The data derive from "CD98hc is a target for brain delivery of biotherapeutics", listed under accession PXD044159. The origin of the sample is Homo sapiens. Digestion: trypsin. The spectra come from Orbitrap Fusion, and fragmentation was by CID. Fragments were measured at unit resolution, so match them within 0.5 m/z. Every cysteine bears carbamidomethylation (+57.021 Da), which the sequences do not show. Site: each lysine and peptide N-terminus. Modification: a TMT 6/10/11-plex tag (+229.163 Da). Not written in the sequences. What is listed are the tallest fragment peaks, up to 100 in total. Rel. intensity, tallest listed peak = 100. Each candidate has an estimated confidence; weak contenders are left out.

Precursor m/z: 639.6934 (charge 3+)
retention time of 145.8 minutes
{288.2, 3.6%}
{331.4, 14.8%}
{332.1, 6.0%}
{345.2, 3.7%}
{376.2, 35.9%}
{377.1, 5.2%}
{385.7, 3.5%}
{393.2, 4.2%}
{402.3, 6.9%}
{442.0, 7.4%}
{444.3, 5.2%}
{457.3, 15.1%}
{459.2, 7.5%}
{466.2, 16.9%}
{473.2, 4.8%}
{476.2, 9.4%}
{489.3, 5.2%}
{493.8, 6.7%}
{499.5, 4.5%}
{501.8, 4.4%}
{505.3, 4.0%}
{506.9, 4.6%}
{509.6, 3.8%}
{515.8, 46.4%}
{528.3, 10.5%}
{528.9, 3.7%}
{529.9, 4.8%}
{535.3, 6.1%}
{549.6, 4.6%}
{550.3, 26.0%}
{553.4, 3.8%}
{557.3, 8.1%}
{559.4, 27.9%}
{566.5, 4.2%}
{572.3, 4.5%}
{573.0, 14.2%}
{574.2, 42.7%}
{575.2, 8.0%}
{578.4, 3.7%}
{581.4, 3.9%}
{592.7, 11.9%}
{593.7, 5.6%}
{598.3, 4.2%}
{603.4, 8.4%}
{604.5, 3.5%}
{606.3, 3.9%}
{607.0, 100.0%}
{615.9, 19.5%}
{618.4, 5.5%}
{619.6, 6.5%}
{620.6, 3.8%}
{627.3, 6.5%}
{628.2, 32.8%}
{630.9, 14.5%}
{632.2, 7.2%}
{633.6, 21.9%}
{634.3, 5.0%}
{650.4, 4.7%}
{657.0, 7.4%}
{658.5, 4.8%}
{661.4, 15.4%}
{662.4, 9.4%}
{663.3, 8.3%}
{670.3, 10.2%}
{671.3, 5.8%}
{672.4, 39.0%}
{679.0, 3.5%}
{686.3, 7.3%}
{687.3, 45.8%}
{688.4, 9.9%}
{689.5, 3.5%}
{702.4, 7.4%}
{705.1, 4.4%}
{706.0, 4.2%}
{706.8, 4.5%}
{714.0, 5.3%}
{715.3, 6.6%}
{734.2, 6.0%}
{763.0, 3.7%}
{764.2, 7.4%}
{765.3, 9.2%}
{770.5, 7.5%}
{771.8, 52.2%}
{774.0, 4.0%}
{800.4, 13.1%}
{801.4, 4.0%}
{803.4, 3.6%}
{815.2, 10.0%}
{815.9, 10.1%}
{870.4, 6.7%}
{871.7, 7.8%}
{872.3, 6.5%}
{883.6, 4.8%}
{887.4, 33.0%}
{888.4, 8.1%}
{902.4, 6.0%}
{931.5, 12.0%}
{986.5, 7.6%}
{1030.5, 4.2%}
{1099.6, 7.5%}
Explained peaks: 288.2 (y2), 345.2 (y3), 459.2 (y4), 574.2 (y5), 687.3 (y6), 800.4 (y7), 887.4 (y8), 986.5 (y9), 476.2 (b2), 702.4 (b4), 803.4 (b5), 931.5 (b6), 466.2 (b6²⁺), 1030.5 (b7), 515.8 (b7²⁺), 559.4 (b8²⁺), 615.9 (b9²⁺), 672.4 (b10²⁺), 815.2 (b13²⁺), 670.3 (y6-NH3), 550.3 (b8-H2O²⁺), 607.0 (b9-H2O²⁺), 633.6 (p-H2O³⁺), 575.2 (y5 iso1), 671.3 (y6-NH3 iso1), 688.4 (y6 iso1), 801.4 (y7 iso1), 888.4 (y8 iso1)
Proposed sequence: FVPETQVSLLDNGLR
Reliability: secure, 99%
Mods: only the fixed ones
Bond coverage: 11 of 14
Protein's organism: Homo sapiens
Cleavage: one end was not made by the enzyme